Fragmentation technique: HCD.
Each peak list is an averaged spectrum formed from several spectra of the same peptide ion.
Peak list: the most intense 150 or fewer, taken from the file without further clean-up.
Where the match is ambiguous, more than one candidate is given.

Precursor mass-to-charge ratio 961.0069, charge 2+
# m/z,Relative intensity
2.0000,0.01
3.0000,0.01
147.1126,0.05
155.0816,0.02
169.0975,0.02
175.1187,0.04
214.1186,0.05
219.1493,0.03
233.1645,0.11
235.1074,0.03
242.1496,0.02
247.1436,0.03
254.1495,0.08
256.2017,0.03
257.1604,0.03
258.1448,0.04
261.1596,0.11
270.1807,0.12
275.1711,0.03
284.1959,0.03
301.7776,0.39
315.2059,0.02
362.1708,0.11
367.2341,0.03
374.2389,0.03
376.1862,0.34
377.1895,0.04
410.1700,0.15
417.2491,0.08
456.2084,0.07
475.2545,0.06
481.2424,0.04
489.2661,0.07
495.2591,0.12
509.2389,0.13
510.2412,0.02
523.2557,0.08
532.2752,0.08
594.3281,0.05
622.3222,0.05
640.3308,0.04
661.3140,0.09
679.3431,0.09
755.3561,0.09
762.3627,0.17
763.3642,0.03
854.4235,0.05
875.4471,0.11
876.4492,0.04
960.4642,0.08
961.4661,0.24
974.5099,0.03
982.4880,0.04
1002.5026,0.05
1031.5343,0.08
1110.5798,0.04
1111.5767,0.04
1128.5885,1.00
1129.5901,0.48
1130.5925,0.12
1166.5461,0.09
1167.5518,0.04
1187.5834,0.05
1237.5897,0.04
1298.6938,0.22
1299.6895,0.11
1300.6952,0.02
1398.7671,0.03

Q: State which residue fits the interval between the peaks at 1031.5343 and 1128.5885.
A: It works out to 97.0542, which fits proline (P) (residue mass 97.0528).

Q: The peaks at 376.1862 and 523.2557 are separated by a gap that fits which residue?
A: The gap is 147.0695, which matches phenylalanine (F), residue mass 147.0684.

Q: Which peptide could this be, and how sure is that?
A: IFDFVK(carb)PGVITGDDVQK
Confidence: secure

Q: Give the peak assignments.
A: 147.11 [y1], 155.08 [PG internal], 219.15 [FV-CO internal], 233.16 [a2], 247.14 [FV internal], 254.15 [PGV internal], 257.16 [y2-H2O], 258.14 [y2-NH3], 261.16 [b2], 270.18 [GVI internal], 275.17 [y2], 362.17 [DFV internal], 367.23 [PGVI internal], 374.24 [y3], 376.19 [b3], 377.19 [b3 isotope], 410.17 [FDF internal], 489.27 [y4], 495.26 [a4], 509.24 [FDFV internal], 510.24 [FDFV internal isotope], 523.26 [b4], 594.33 [a5], 622.32 [b5], 661.31 [y6], 762.36 [y7], 763.36 [y7 isotope], 875.45 [y8], 876.45 [y8 isotope], 974.51 [y9], 1031.53 [y10], 1110.58 [y11-H2O], 1111.58 [y11-H2O isotope], 1128.59 [y11], 1129.59 [y11 isotope], 1130.59 [y11 2nd isotope], 1398.77 [y13]

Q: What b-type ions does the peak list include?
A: b2, b3, b4 and b5.

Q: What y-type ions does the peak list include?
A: y1, y2, y3, y4, y6, y7, y8, y9, y10, y11 and y13.

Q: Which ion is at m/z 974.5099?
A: At m/z 974.5099: y9, corresponding to the last 9 residues (VITGDDVQK), charge 1+.